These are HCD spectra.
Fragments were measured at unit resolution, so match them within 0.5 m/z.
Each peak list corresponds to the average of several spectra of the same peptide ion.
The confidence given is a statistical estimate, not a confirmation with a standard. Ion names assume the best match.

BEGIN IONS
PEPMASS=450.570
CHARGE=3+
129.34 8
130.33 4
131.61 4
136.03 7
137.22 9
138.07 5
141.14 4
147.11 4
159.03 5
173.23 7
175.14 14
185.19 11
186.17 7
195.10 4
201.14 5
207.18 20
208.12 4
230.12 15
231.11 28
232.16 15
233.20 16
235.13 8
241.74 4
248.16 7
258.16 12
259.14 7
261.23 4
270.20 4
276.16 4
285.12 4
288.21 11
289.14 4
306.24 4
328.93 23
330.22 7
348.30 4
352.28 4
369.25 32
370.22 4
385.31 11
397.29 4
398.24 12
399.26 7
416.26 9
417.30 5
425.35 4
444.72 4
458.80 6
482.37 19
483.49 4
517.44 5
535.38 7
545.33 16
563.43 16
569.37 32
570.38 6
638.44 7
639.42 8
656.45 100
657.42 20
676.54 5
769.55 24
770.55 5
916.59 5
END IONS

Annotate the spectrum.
{"y1": 175.14, "y3++": 185.19, "y2": 232.16, "y4++": 241.74, "a2": 248.16, "b2-H2O": 258.16, "b2": 276.16, "y6++": 328.93, "b3-NH3": 330.22, "y3": 369.25, "y3 13C": 370.22, "y7++": 385.31, "b4-H2O": 416.26, "y8++": 458.80, "y4": 482.37, "y4 13C": 483.49, "y5": 569.37, "y5 13C": 570.38, "y6": 656.45, "y6 13C": 657.42, "y7": 769.55, "y7 13C": 770.55, "y8": 916.59}

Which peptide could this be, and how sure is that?
1. QFASFISSLHGR, 99%

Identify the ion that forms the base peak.
The ion y6 accounts for m/z 656.45: the last 6 residues (SSLHGR), charge 1+.

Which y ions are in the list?
y1, y2, y3, y4, y5, y6, y7 and y8.

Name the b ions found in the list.
b2.

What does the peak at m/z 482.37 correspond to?
m/z 482.37 is assigned as y4, that is, the last 4 residues (LHGR), charge 1+.